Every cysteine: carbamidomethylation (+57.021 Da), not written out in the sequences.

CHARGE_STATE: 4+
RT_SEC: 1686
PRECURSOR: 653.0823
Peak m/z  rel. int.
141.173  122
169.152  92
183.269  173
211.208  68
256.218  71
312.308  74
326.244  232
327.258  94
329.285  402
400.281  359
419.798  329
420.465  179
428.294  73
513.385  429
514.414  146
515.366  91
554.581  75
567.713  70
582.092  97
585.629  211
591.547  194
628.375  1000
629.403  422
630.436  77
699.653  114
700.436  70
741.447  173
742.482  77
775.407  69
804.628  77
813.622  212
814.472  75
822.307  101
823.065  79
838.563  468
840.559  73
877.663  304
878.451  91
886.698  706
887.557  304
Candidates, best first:
- APSATSPSGQLPHHSSTQPLDLAPGR	60%
Precursor neutral mass: 2608.300 Da
Marked peaks: none

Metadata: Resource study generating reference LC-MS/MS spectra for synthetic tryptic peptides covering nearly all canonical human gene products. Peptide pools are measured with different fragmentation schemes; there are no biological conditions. Sample details: run type: standard. Fragmentation mode: HCD. Origin: chemical peptide synthesis.